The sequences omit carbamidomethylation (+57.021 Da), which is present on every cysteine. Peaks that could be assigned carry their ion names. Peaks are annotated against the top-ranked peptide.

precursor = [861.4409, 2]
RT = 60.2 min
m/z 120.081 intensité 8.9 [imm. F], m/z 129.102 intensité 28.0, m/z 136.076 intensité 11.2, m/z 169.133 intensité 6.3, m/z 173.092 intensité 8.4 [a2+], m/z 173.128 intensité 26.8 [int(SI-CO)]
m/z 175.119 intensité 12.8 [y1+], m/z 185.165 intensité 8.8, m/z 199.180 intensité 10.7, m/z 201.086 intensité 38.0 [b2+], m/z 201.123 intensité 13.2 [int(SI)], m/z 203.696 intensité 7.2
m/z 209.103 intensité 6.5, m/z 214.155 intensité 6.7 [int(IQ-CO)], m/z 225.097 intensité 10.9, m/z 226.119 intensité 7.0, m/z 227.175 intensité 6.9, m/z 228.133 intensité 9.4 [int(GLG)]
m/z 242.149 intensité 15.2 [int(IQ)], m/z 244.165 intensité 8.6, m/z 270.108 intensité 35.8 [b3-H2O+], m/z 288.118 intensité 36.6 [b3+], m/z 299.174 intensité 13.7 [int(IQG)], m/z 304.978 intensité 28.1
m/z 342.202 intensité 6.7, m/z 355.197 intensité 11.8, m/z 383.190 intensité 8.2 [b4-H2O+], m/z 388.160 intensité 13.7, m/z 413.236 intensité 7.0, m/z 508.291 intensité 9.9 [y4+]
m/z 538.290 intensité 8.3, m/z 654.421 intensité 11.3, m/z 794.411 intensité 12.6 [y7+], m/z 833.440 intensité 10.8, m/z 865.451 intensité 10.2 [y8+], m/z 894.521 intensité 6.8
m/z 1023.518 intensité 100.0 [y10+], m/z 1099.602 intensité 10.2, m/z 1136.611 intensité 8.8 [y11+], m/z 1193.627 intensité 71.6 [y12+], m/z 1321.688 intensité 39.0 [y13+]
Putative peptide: AESIQGLGTASAQFVSR
Confidence: 99%
Chemical formula: C73H120N22O26
Intensity explained: 68%
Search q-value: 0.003
From protein: Importin-4 (Ipo4, Q8VI75)
Location: 884-900
Species: Mus musculus
Residues whose order the peaks leave open: A1-E2, G8-T9, S11-Q13, F14-S16

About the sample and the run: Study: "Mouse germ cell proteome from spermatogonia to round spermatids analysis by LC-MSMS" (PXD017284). Sample origin: Mus musculus. Sample conditions: material: male germ cells; fraction: fraction 5. Digestion of the proteins employed trypsin. Acquired on Q Exactive HF with HCD.